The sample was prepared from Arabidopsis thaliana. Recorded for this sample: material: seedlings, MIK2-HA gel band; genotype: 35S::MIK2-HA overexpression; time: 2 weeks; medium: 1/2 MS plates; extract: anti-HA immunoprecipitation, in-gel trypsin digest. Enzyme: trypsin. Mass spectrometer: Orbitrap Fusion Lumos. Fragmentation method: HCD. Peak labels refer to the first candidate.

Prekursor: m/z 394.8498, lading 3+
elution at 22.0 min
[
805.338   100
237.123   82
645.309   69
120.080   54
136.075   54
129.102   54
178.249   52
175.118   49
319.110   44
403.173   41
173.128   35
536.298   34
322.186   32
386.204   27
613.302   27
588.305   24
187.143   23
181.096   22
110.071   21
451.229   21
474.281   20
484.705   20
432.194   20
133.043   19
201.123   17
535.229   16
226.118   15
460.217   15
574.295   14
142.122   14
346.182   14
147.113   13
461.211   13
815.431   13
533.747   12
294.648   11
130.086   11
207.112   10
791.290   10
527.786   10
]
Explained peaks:
175.118 → y(1)
322.186 → y(2)
451.229 → y(3)
226.118 → y(3)²⁺
294.648 → y(4)²⁺
645.309 → y(5)
805.338 → y(6)
403.173 → y(6)²⁺
484.705 → y(7)²⁺
535.229 → y(8)²⁺
187.143 → a(2)
110.071 → immonium H
120.080 → immonium F
133.043 → immonium C(cam)
136.075 → immonium Y
What it could be:
#1 ITYC(+57.02)GHEFR - 0.99
Modifications: carbamidomethylation on C4
Chemical formula: C52H75N15O15S
Calculated mass: 1181.5288 Da
Precursor error: -1.0 ppm
Bonds covered: 8 of 8
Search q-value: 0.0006
Observed mass: 1181.528 Da
Stretches of unproven order: none